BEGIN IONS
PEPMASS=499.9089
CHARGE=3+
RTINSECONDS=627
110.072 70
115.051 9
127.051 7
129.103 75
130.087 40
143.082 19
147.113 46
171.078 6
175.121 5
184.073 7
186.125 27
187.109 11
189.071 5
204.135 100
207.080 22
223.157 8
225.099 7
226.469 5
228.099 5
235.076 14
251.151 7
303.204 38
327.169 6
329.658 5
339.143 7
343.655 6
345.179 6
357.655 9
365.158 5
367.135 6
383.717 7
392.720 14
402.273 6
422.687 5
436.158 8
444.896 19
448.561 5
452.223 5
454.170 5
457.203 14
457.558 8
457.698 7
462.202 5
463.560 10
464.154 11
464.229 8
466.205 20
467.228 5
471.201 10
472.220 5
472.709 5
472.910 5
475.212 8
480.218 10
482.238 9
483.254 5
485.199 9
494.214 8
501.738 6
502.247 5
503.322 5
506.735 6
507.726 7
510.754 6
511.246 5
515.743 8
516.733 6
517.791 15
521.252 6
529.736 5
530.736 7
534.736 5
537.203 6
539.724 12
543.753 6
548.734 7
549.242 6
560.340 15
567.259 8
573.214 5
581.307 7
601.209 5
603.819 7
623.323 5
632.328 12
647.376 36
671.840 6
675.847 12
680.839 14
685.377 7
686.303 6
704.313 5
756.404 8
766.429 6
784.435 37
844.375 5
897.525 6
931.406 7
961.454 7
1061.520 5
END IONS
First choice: M(+15.99)SGGDHIHSGTVVGK (99%)
Modifications: oxidation on M1; Precursor mass error: +0.5 ppm; Bonds covered: 13 of 14; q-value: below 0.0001; Observed mass: 1496.705 Da; Stretches of unproven order: G4-D5
Assigned peaks: 110.072 [Imm-H] | 115.051 [int. GG] | 129.103 [y1-H2O] | 130.087 [y1-NH3] | 147.113 [y1] | 171.078 [b2-CH4SO] | 186.125 [y2-H2O] | 187.109 [y2-NH3] | 204.135 [y2] | 207.080 [a2] | 223.157 [int. HI-CO] | 225.099 [int. HS] | 228.099 [b3-CH4SO] | 235.076 [b2] | 251.151 [int. HI] | 303.204 [y3] | 345.179 [int. SGTV] | 367.135 [int. GGDH] | 383.717 [y8-H2O^2] | 392.720 [y8^2] | 402.273 [y4] | 503.322 [y5] | 517.791 [y10^2] | 539.724 [b11-H2O^2] | 548.734 [b11^2] | 560.340 [y6] | 573.214 [a6] | 601.209 [b6] | 603.819 [y12^2] | 623.323 [y13-H2O^2] | 632.328 [y13^2] | 647.376 [y7] | 675.847 [y14^2] | 766.429 [y8-H2O] | 784.435 [y8] | 897.525 [y9] | 931.406 [b10-CH4SO]

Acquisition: Proteins were subjected to digestion with trypsin. Fragmentation method: HCD.